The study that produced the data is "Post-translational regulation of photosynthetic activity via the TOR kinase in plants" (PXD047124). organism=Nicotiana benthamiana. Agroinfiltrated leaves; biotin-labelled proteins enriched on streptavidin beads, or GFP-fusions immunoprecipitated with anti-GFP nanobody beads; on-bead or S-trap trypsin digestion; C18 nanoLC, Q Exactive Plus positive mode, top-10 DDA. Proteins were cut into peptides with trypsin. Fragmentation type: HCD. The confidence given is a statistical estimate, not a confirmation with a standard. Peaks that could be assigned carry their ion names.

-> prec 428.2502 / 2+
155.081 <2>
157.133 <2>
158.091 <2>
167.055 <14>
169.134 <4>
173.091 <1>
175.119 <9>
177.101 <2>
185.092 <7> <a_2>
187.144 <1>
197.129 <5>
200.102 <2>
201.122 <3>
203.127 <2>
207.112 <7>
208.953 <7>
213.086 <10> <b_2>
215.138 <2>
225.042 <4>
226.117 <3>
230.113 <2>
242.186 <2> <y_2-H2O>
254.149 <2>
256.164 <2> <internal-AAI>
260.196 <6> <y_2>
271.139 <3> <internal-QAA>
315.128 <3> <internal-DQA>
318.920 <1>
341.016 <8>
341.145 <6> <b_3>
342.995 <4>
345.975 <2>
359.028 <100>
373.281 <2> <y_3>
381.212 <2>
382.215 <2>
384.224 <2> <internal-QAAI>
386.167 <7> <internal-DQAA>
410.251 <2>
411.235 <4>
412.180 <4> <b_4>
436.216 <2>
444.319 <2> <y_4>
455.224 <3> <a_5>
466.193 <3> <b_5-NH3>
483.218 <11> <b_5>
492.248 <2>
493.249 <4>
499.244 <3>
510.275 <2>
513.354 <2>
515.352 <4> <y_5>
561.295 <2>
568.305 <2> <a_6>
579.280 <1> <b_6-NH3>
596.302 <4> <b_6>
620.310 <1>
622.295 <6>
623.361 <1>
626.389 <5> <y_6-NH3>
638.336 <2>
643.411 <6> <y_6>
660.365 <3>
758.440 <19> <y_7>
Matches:
#1 PDQAAILK, probability 0.99
Mods: none
Bonds covered: 6 of 7
Observed mass: 854.486 Da
Residues the ladder does not order: L7-K8